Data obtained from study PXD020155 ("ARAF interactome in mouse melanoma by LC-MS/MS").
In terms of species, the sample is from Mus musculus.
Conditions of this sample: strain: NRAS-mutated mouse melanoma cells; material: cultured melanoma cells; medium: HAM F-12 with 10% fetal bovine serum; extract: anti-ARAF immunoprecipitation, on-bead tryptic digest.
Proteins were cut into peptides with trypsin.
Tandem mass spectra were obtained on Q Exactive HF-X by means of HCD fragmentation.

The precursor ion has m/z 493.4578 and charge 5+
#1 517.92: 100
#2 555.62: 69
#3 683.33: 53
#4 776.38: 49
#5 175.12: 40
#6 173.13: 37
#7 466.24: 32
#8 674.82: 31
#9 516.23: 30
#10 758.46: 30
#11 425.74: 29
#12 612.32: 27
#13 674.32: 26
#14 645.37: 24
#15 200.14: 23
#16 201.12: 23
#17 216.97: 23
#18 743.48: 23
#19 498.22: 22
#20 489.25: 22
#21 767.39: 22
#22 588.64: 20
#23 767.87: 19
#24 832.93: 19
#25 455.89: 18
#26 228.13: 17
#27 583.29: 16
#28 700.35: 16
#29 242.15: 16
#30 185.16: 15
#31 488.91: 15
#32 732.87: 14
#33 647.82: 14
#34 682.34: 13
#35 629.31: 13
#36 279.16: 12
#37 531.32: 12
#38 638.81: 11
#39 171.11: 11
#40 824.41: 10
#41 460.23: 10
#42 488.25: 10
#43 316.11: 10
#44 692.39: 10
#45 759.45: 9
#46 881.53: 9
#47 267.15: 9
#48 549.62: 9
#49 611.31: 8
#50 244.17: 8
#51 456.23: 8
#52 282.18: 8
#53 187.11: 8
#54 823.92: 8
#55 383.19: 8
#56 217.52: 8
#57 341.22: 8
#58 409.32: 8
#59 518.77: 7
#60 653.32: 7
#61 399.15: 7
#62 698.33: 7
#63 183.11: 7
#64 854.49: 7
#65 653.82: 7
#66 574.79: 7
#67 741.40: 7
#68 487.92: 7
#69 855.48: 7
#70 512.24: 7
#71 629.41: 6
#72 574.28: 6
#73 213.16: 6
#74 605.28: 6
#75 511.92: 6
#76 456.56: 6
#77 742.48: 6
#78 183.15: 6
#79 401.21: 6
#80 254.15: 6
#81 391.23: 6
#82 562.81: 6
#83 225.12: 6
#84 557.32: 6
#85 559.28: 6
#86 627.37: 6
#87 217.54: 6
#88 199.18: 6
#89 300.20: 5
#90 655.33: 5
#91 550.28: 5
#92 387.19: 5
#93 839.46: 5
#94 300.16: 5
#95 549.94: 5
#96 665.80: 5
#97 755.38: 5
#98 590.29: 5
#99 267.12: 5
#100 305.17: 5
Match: TVEDAIAVLSVAEEADRHPERR 99%
Chemical formula: C103H171N33O37 | Precursor mass error: +0.5 ppm | Matched intensity: 63% | Backbone bonds with an ion: 14 of 21 | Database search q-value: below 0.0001 | Protein match: Coiled-coil domain-containing protein 124 (Ccdc124, Q9D8X2) | Observed mass: 2462.253 Da
Annotation:
y1 175.12
y4 557.32
y4^2+ 279.16
y6^2+ 425.74
y8^2+ 518.77
y9^2+ 583.29
y10^2+ 647.82
y11^2+ 683.33
y11^3+ 455.89
y12^2+ 732.87
y12^3+ 488.91
y13^2+ 776.38
y13^3+ 517.92
y14^2+ 832.93
y14^3+ 555.62
y15^3+ 588.64
y16^3+ 612.32
b2 201.12
b5 516.23
b6 629.31
b7 700.35
y9-H2O^2+ 574.28
y9-NH3^2+ 574.79
y10-H2O^2+ 638.81
y11-H2O^2+ 674.32
y11-NH3^2+ 674.82
y13-H2O^2+ 767.39
y13-NH3^2+ 767.87
y14-H2O^2+ 823.92
y14-NH3^2+ 824.41
b2-H2O 183.11
b5-H2O 498.22
b6-H2O 611.31
b7-H2O 682.34
a2 173.13
AV internal 171.11
VL-CO internal 185.16
SV internal 187.11
VL internal 213.16
EDA internal 316.11
SVAE internal 387.19
y12^3+ iso1 489.25